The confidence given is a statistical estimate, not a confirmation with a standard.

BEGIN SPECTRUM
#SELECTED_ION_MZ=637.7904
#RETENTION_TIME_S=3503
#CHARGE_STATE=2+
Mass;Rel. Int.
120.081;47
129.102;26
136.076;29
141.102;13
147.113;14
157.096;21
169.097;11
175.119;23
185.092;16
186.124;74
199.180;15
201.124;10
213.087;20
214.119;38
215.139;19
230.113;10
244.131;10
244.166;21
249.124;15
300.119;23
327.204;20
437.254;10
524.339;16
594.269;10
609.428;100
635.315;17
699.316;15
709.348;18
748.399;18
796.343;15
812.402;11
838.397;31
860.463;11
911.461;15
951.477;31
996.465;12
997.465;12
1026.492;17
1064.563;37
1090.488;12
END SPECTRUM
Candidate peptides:
- SPDYIM(ox)DVYR (0.99)
Mods: oxidation on M6
Monoisotopic mass: 1273.5649 Da
Mass error: +1.1 ppm
Intensity explained: 27%
Cleavages seen: 7 of 9
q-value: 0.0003
Order taken from the database: M6-D7, V8-Y9
Annotation: 136.076 is Y immonium | 157.096 is a2 | 175.119 is y1 | 185.092 is b2 | 300.119 is b3 | 437.254 is y3 | 594.269 is y9++ | 635.315 is y5-CH4SO | 699.316 is y5 | 748.399 is y6-CH4SO | 812.402 is y6 | 911.461 is y7-CH4SO | 1026.492 is y8-CH4SO | 1090.488 is y8

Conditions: This sample is of Sporothrix sp. origin. Protease for the digest: trypsin. Fragment spectra were generated by HCD and measured on Orbitrap Exploris 480.